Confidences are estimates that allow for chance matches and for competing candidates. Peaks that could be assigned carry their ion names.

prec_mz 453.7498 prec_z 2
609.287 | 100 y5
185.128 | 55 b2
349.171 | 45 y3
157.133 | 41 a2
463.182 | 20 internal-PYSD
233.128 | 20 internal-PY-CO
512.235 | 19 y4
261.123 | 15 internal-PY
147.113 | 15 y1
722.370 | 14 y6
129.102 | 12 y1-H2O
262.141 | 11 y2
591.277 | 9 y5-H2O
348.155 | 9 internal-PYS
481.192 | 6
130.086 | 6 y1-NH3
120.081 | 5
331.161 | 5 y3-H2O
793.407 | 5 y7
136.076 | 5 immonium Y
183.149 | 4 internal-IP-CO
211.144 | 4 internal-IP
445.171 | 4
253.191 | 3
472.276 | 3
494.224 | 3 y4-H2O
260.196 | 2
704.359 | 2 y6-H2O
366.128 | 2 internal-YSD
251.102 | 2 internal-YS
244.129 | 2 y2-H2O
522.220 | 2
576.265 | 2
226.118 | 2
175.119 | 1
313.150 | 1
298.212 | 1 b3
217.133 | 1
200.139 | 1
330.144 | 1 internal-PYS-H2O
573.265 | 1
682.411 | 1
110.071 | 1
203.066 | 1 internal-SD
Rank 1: LAIPYSDK
Estimated confidence: firm
Mods: none
Calculated monoisotopic mass: 905.4858 Da
Precursor error: -0.9 ppm
Matched intensity: 92%
Bonds covered: 7 of 7
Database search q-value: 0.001
Precursor neutral mass: 905.485 Da

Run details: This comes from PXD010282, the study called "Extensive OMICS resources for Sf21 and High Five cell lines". Species in the dataset: Spodoptera frugiperda and Trichoplusia ni. Digestion protease: trypsin. Note that fragments of known charge are reported as if singly charged.